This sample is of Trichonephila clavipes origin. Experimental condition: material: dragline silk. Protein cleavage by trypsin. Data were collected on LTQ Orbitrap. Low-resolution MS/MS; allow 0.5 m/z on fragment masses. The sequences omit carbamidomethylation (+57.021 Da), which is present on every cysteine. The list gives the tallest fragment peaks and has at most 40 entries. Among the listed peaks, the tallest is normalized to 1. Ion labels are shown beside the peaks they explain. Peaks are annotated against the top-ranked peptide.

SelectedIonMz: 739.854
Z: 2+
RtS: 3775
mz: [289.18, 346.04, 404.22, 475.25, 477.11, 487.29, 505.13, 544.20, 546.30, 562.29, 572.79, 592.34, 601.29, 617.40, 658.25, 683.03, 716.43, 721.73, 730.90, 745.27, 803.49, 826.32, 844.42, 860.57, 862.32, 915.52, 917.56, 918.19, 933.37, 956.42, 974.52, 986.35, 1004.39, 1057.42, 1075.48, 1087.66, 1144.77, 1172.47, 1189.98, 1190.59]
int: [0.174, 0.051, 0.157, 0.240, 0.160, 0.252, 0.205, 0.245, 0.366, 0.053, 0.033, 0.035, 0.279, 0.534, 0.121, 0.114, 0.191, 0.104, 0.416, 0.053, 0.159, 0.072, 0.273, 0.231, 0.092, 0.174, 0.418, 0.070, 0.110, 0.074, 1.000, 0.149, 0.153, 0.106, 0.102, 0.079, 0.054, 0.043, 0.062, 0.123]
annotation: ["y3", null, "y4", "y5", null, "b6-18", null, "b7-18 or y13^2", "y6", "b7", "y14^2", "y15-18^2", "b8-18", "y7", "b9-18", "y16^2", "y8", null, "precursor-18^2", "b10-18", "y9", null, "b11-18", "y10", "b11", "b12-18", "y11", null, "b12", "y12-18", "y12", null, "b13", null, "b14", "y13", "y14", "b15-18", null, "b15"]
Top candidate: GGYGGLGGGSVAAADGGR
Chance of being right: 0.99
Chemical formula: C60H95N21O23
Monoisotopic mass: 1477.6910 Da
Share of listed intensity explained: 87%
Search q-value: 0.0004
Source protein: Major ampullate spidroin 3C variant 1 (MaSp3C1, A0A8X7BMM6)
Protein positions: 1695-1712
Species: Trichonephila clavipes
Neutral mass: 1477.693 Da